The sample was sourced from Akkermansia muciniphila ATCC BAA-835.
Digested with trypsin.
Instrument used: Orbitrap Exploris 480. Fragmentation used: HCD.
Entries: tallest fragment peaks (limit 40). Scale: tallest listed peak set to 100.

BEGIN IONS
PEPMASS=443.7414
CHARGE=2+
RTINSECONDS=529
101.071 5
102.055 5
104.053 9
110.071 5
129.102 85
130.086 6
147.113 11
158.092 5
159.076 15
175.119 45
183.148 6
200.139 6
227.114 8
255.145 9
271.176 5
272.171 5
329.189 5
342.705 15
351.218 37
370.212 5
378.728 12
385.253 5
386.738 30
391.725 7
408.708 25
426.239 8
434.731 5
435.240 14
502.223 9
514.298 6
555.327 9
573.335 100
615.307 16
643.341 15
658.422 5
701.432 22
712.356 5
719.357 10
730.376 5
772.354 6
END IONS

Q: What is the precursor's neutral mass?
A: By the relation M = (m/z − 1.00728) × 2, M is 885.468 Da.

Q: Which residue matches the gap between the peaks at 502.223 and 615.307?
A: With a residue mass of 113.084, leucine or isoleucine (L/I) matches the gap of 113.084.

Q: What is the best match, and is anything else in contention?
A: SREELPR - confident, 99%

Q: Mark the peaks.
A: 102.06 imm(E); 158.09 y1-17; 175.12 y1; 227.11 b2-17; 255.15 y2-17; 272.17 y2; 385.25 y3; 434.73 precursor-18^2+; 502.22 b4; 514.30 y4; 615.31 b5; 643.34 y5; 712.36 b6

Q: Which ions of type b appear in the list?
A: b4, b5 and b6.

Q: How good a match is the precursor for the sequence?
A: Theoretical m/z = 443.7407, thus error = +1.6 ppm.

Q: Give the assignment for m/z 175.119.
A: m/z 175.119 is assigned as y1, that is, the last residue (R), charge 1+.

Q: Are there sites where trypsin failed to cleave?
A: 1, on the C-terminal side of R2.